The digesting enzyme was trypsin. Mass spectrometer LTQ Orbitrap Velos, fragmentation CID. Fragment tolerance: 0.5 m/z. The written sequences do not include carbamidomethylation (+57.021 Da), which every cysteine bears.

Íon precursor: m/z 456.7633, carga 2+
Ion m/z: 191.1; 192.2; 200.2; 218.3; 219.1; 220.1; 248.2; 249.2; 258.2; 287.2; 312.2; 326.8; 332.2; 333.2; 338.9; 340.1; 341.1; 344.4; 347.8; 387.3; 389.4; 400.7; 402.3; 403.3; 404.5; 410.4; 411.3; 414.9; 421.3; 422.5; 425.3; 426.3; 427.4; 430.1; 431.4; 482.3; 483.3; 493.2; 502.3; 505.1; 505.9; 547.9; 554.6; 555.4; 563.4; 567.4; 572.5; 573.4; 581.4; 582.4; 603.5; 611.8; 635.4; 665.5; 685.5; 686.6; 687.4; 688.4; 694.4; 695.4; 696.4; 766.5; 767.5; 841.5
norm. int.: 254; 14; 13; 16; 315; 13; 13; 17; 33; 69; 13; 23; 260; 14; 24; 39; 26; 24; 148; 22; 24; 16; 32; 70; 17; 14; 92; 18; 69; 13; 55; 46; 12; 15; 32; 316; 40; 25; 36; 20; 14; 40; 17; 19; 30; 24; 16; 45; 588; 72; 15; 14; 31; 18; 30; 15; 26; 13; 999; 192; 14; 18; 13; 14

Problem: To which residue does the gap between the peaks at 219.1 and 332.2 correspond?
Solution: The residue matching the gap of 113.1 is leucine or isoleucine (L/I), residue mass 113.1.

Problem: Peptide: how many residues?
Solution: Residue count: 8.

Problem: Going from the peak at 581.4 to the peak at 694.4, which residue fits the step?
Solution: Peak-to-peak difference 113.0; matches leucine or isoleucine (L/I), residue mass 113.1.

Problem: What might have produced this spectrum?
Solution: AFLVAYTK (very high)

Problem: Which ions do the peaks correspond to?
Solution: 191.1 a2, 219.1 b2, 332.2 b3, 347.8 y6^2+, 403.3 a4, 411.3 y3, 421.3 y7^2+, 431.4 b4, 482.3 y4, 483.3 y4 M+1, 502.3 b5, 563.4 y5-H2O, 581.4 y5, 582.4 y5 M+1, 694.4 y6, 695.4 y6 M+1

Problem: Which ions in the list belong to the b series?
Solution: b2, b3, b4 and b5.